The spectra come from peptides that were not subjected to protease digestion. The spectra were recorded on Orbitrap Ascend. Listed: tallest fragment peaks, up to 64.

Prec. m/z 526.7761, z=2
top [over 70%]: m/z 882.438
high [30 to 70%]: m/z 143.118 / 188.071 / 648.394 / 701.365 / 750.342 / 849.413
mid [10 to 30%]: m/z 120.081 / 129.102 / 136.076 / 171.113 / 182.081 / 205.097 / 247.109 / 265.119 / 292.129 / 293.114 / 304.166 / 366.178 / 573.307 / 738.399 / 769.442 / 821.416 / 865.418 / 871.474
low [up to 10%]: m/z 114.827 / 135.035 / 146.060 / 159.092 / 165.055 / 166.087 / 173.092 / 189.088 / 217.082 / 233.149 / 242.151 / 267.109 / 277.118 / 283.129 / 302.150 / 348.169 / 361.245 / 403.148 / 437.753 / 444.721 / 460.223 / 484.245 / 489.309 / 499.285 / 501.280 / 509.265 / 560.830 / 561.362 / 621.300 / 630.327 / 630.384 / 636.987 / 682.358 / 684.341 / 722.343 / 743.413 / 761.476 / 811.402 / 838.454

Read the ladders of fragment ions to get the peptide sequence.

Precursor m/z = 526.7761, charge = 2+, neutral mass = 1051.538 Da.

Stepping through the y ions from the C-terminus, beginning from water plus a proton (19.018):
y1 182.081: +163.063 = Y
y 682.358: +500.277 = residues left unassigned
y 811.402: +129.044 = E
y 882.438: +71.036 = A
Final y -> MH+: 170.11 = a mass that would fit A + V, or G + L/I

We read the b series from the N-terminus, starting from a proton (1.007):
b2 171.113: +170.106 = a mass that would fit A + V, or G + L/I
b3 242.151: +71.038 = A
b5 499.285: +257.134 = a mass that would fit A + W, or E + K, or R + T
b6 630.327: +131.042 = M
b7 743.413: +113.086 = L/I
b8 871.474: +128.061 = Q
MH+ - H2O - last b ion: 163.06 = Y

From b 499.285, y 682.358 and the neutral mass: 128.09 = K

From these steps alone: [170.106]AEKMLQY. Each L may be isoleucine.

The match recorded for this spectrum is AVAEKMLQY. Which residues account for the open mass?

AV accounts for the 170.106 gap (calc. 170.106).
The whole peptide comes to 1051.537 Da, against 1051.538 measured.

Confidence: 0.99
Peak identities: imm(Y) 136.076, a(2)+ 143.118, b(2)+ 171.113, y(1)+ 182.081, b(3)+ 242.151, y(2)-H2O+ 292.129, y(2)-NH3+ 293.114, int. AEKM 460.223, b(5)+ 499.285, b(6)+ 630.327, y(5)+ 682.358, b(7)+ 743.413, y(6)+ 811.402, y(7)-NH3+ 865.418, b(8)+ 871.474, y(7)+ 882.438
Apparently also in the isolation window: HEVPTGEVW/2 at m/z 527.25, with y(1)+ 205.097, b(2)+ 267.109, y(2)+ 304.166, b(3)+ 366.178, b(6)+ 621.300, b(7)+ 750.342, b(8)+ 849.413